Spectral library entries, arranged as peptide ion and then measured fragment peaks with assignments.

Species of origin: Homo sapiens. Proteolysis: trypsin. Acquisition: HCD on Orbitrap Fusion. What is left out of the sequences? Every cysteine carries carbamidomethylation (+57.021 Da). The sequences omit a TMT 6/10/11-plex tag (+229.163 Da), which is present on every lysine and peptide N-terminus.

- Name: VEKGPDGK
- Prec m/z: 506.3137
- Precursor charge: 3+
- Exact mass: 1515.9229
No.        mz         rel. int.  Annotation
===========================================
1          156.122    38
2          158.133    44
3          173.148    62
4          175.118    53
5          175.155    49
6          176.159    90
7          186.153    38
8          188.159    82
9          191.831    34
10         226.254    103
11         226.285    134
12         230.169    815        whole tag
13         276.170    55
14         288.477    36
15         301.246    158        a1
16         329.238    139        b1
17         376.274    74         y1
18         394.276    57
19         422.788    42
20         430.283    44         a2
21         433.296    577        y2
22         433.365    63
23         436.781    51         b4++
24         443.410    37
25         458.282    159        b2
26         530.333    166        y6++
27         542.823    427        b6++
28         580.337    68
29         594.851    226        y7++
30         644.384    117
31         645.379    154        y4
32         671.394    76
33         671.897    140
34         679.903    287
35         680.407    999
36         702.396    190        y5
37         902.528    55
38         927.518    131
39         929.519    61
40         930.522    104
41         1185.648   54
42         1190.657   51
43         1200.681   61
44         1201.678   78
45         1202.675   287
46         1204.680   181
47         1206.699   148
48         1208.685   157
49         1209.710   74
END
Confidence in the match: firm, 99%

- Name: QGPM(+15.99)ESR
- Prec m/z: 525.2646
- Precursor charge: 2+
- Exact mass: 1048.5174
No.        mz         rel. int.  Annotation
===========================================
1          157.132    17
2          158.092    95         y1-NH3
3          173.150    28
4          175.119    225        y1
5          175.137    18
6          175.155    22
7          186.152    16
8          188.159    30
9          226.261    53
10         230.169    238        whole tag
11         245.124    66         y2-NH3
12         246.133    15
13         247.196    22
14         248.181    36
15         256.655    29
16         262.150    321        y2
17         270.120    20
18         273.212    17
19         298.173    16
20         316.161    16
21         330.232    150        a1
22         358.227    134        b1
23         362.696    15
24         373.180    15         y3-H2O
25         391.194    17         y3
26         415.249    154        b2
27         435.245    14
28         437.766    26
29         446.771    16
30         450.246    216
31         464.264    39
32         484.257    26
33         484.759    40
34         492.764    45
35         493.266    999        prec-CH4SO++
36         495.800    15
37         515.818    25
38         516.309    33
39         517.754    38
40         543.251    100
41         567.340    36
42         571.281    31         y5-CH4SO
43         595.339    75         b4-CH4SO
44         611.275    18
45         628.304    116        y6-CH4SO
46         659.331    15         b4
47         670.376    26
48         696.381    60
49         723.368    16
50         724.379    148        b5-CH4SO
51         744.368    14
52         756.360    42
53         760.401    16
54         783.422    22
55         788.395    15
56         811.397    43
57         812.410    23
58         813.388    20
59         827.401    71
60         828.399    191
61         874.506    26
62         890.514    25
63         891.507    38
64         893.504    39
END
Confidence in the match: firm, 98%